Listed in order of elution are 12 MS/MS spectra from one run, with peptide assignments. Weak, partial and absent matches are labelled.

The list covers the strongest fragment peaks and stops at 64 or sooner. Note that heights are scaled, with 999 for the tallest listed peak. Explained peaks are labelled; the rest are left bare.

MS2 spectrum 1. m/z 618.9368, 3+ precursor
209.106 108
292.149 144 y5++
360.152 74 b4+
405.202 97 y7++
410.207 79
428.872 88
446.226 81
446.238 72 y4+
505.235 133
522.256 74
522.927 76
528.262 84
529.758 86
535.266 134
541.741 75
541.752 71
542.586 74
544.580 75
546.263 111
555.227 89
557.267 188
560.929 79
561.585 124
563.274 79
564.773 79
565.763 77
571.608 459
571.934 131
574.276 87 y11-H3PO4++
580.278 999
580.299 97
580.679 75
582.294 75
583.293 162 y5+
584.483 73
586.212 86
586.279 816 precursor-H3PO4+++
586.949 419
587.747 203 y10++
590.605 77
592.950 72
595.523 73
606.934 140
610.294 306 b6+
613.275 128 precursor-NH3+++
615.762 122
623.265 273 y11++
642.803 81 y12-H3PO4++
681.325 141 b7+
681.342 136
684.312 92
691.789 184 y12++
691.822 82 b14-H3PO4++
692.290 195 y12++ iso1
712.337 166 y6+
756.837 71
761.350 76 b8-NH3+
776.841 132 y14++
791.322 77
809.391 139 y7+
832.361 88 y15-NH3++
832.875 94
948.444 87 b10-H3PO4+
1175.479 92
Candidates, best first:
- SSQGLHAPTS[Phospho]PEHAEAR 90%
- SSQGLHAPT[Phospho]SPEHAEAR 10%
Protein match: Integrator complex assembly factor BRAT1 (BRAT1, Q6PJG6) | Observed mass: 1853.789 Da

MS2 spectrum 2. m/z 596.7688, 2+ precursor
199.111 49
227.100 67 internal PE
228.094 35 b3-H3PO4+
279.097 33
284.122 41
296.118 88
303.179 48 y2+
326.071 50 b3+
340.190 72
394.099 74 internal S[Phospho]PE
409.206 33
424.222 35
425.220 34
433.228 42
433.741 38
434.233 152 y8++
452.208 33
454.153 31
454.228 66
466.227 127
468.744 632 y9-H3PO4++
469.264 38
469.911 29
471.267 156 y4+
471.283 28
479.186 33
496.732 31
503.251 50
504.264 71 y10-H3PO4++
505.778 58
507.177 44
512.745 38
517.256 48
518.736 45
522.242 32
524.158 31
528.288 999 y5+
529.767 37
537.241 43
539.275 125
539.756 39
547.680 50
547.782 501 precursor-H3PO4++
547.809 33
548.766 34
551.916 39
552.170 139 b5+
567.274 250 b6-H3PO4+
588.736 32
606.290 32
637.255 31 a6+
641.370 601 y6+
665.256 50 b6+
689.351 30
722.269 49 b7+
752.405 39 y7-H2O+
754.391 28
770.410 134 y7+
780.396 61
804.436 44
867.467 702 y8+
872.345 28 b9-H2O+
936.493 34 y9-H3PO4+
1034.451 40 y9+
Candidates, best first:
- SAS[Phospho]PELGPAQR 99%
Protein match: 4'-phosphopantetheine phosphatase (PANK4, Q9NVE7) | Observed mass: 1191.523 Da

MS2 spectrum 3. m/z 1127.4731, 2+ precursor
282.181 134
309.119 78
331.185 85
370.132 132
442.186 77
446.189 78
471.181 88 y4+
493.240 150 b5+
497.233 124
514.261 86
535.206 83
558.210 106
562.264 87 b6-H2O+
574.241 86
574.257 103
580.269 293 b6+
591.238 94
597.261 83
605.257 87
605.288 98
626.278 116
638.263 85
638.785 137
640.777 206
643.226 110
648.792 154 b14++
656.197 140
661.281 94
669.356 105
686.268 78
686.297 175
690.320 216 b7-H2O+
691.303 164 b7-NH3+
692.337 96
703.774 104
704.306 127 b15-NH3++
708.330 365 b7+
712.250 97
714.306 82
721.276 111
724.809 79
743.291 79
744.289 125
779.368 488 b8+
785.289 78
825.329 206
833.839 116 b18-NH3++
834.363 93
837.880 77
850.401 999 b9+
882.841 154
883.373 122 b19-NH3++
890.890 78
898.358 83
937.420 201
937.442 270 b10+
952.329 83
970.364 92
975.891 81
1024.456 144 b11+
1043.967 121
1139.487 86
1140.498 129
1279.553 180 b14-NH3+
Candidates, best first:
- KGGSYSQAASSNSAQGSDVS[Phospho]LTA as its M+1 isotope 50%
- KGGSYSQAASSN[Deamidated]SAQGSDVSLT[Phospho]A 15%
- KGGSYSQAASSNSAQGS[Phospho]DVSLTA as its M+1 isotope 10%
Observed mass: 2252.932 Da (M+1 peak)

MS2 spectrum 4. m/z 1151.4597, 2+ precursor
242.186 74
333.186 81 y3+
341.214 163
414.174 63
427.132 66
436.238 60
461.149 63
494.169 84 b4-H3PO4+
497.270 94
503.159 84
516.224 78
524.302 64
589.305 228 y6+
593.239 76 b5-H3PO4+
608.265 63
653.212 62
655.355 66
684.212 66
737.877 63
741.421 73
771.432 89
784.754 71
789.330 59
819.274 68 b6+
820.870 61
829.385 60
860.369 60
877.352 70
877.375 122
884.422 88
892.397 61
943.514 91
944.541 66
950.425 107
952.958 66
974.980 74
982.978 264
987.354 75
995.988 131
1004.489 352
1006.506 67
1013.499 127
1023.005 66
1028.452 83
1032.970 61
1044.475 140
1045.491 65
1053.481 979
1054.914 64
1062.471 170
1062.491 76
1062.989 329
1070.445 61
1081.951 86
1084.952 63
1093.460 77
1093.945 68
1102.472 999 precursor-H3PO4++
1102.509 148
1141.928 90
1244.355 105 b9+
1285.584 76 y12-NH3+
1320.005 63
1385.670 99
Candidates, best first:
- S[Phospho]RTS[Phospho]VQT[Phospho]EDDQLIAGQSAR 60%
- S[Phospho]RT[Phospho]SVQT[Phospho]EDDQLIAGQSAR 20%
- SRT[Phospho]S[Phospho]VQT[Phospho]EDDQLIAGQSAR 10%
Observed mass: 2300.905 Da

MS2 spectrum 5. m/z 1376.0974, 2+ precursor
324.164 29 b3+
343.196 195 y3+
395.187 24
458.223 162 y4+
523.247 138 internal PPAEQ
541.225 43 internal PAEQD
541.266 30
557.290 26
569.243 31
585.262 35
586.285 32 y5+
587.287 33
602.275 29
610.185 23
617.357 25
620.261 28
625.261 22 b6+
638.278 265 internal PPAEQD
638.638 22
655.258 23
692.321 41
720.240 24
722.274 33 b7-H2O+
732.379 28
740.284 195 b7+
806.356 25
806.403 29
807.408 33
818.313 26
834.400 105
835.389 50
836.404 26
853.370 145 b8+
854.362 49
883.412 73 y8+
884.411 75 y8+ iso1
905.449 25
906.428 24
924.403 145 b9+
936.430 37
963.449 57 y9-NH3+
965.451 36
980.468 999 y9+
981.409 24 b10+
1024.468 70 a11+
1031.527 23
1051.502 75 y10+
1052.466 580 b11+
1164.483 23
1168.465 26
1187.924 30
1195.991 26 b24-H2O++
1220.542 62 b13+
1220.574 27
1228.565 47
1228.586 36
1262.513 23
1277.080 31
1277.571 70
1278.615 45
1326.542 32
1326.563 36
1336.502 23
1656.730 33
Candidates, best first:
- SHVEDGDIAGAPASS[Phospho]PEAPPAEQDPVQ 85%
- SHVEDGDIAGAPAS[Phospho]SPEAPPAEQDPVQ 15%
Protein match: Ribosome-binding protein 1 (RRBP1, Q9P2E9) | Observed mass: 2750.180 Da

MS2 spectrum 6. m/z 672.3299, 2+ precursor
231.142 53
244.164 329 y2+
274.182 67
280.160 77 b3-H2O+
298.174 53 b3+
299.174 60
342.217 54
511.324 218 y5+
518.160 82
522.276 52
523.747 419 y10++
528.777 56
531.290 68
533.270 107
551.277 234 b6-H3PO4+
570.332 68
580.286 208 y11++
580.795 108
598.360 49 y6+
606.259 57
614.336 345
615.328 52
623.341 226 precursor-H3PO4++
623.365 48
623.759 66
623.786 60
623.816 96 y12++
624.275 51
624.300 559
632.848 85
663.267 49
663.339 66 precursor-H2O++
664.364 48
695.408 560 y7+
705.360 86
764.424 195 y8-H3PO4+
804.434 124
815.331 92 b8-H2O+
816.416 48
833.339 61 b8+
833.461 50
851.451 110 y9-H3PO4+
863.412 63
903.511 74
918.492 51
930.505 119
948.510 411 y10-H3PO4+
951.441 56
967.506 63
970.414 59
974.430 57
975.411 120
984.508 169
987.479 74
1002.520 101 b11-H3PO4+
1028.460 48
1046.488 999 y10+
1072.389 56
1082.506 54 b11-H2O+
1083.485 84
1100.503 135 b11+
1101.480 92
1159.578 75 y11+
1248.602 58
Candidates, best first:
- PSLPSS[Phospho]PSPGLPK 90%
- PSLPS[Phospho]SPSPGLPK 10%
Protein match: Transforming growth factor beta-1-induced transcript 1 protein (TGFB1I1, O43294) | Observed mass: 1342.645 Da

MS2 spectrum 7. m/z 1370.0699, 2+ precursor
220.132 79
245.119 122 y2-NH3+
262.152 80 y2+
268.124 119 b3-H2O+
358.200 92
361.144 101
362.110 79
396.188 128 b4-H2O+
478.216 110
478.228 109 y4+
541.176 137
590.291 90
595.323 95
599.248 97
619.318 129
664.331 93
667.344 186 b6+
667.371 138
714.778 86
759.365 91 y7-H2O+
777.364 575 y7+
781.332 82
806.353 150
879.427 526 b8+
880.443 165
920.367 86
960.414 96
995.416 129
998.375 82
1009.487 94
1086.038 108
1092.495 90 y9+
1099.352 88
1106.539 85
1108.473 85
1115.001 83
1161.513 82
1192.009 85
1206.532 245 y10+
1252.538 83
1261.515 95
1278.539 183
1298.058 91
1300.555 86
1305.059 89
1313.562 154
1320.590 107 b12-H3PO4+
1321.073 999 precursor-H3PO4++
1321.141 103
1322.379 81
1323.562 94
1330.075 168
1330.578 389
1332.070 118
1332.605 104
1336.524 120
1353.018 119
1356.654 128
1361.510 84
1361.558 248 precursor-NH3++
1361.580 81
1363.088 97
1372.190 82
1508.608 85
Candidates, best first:
- PSTQPRPDS[Phospho]WGEDNWEGLETDSR 90%
Protein match: N-terminal kinase-like protein (SCYL1, Q96KG9) | Observed mass: 2738.125 Da

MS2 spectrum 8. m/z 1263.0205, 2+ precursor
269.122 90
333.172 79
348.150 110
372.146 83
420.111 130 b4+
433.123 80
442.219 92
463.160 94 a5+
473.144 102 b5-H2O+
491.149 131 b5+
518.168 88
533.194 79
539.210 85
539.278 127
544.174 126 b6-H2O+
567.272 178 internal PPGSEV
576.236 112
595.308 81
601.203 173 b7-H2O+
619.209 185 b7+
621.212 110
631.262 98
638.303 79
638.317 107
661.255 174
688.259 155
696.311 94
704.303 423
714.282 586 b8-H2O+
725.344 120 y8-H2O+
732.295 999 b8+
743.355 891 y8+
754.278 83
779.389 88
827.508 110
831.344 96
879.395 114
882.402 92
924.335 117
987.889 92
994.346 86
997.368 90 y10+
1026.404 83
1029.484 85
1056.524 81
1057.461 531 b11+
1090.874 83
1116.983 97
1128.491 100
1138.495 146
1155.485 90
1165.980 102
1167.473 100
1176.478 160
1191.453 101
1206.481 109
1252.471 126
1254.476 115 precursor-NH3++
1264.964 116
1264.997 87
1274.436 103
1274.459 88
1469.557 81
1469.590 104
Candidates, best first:
- SC[Carbamidomethyl]DGAAGLPEVPAESSSS[Phospho]PPGSEVAS 60%
- SC[Carbamidomethyl]DGAAGLPEVPAESSS[Phospho]SPPGSEVAS 15%
- SC[Carbamidomethyl]DGAAGLPEVPAES[Phospho]SSSPPGSEVAS 5%
- SC[Carbamidomethyl]DGAAGLPEVPAESS[Phospho]SSPPGSEVAS 5%
Protein match: KN motif and ankyrin repeat domain-containing protein 2 (KANK2, Q63ZY3) | Observed mass: 2524.026 Da

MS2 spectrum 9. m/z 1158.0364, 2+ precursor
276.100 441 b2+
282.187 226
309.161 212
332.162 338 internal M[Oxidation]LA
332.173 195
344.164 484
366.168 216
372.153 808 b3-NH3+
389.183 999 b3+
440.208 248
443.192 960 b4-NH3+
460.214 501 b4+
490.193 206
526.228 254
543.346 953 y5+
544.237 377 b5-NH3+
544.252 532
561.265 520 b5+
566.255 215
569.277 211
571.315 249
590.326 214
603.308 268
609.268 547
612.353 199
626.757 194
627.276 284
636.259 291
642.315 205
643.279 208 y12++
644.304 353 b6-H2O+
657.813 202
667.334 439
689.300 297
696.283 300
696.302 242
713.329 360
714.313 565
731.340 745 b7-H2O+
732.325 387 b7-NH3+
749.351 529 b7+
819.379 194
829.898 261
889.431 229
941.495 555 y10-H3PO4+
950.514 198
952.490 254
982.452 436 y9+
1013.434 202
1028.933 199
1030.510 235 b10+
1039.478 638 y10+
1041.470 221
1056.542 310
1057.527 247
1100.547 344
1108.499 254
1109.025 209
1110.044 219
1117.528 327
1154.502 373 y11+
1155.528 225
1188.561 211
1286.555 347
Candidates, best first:
- QM[Oxidation]LATTSPALMN[Deamidated]GSGQS[Phospho]PSVLK 90%
Protein match: Dedicator of cytokinesis protein 9 (DOCK9, Q9BZ29) | Observed mass: 2314.058 Da

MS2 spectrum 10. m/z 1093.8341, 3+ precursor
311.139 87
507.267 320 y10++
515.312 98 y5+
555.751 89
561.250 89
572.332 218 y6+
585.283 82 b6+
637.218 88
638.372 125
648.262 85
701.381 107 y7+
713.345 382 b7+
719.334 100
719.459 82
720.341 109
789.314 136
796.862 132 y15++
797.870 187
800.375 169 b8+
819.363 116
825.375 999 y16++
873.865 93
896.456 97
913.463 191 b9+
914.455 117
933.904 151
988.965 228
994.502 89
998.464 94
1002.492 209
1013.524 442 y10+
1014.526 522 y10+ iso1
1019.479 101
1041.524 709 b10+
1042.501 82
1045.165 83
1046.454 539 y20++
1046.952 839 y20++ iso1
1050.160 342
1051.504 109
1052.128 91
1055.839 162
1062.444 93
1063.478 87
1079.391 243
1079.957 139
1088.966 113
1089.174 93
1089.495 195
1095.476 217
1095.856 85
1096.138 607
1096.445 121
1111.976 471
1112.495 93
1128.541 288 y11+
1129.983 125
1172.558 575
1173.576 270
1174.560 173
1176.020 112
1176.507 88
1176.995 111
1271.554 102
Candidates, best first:
- PSTGELQSLQM[Oxidation]PESEGPSS[Phospho]LDPSQEGPTGLK 45%
- PSTGELQSLQM[Oxidation]PESEGPS[Phospho]SLDPSQEGPTGLK 40%
Protein match: Sequestosome-1 (SQSTM1, Q13501) | Observed mass: 3278.480 Da

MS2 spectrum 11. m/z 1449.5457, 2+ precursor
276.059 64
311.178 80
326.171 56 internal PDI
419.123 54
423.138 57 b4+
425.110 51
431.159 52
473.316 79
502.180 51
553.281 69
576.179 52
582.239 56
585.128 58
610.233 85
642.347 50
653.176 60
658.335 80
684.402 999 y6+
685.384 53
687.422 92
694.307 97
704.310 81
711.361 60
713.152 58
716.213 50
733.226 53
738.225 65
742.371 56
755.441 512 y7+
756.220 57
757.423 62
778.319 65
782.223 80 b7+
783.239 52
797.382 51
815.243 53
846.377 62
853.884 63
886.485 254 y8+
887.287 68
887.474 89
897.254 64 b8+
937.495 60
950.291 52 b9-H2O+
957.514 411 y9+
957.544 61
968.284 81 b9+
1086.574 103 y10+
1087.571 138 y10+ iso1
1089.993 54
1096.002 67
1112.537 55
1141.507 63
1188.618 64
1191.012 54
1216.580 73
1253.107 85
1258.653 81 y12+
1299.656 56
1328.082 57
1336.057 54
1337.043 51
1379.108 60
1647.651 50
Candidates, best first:
- SMM[Oxidation]GDDEDAC[Carbamidomethyl]S[Phospho]DTEATEAMAPDILAR 30%
- SM[Oxidation]MGDDEDAC[Carbamidomethyl]S[Phospho]DTEATEAMAPDILAR 30%
- SM[Oxidation]MGDDEDAC[Carbamidomethyl]SDT[Phospho]EATEAMAPDILAR 25%
Protein match: Protein phosphatase inhibitor 2 (PPP1R2, P41236) | Observed mass: 2897.077 Da

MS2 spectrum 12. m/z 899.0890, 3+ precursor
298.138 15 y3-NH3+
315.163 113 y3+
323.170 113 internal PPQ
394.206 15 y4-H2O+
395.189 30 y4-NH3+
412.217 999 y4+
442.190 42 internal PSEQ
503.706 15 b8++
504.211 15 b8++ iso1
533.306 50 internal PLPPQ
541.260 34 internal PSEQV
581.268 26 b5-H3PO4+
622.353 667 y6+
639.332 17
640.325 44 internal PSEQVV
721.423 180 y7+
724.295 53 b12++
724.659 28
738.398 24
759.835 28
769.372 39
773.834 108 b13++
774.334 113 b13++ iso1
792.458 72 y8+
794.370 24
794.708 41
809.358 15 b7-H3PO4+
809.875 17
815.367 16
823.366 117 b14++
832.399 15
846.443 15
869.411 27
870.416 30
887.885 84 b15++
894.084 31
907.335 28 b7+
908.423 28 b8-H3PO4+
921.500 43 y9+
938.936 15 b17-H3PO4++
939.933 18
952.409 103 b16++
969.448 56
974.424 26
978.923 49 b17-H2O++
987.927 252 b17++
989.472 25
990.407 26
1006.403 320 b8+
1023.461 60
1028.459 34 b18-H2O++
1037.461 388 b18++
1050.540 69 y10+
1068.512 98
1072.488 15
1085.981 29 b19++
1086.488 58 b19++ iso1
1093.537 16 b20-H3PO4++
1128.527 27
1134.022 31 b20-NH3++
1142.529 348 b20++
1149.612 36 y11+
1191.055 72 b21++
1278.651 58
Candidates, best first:
- ERPES[Phospho]PMVPSEQVVEEAVPLPPQA 99%
Protein match: FK506-binding protein 15 (FKBP15, Q5T1M5) | Observed mass: 2694.245 Da

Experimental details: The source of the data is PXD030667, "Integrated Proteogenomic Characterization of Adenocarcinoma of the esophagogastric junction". Sample organism: Homo sapiens. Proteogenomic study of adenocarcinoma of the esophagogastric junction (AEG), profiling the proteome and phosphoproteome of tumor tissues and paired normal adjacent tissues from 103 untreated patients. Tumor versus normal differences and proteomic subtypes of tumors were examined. Enzymatic digestion was performed using trypsin. Instrument: autoflex.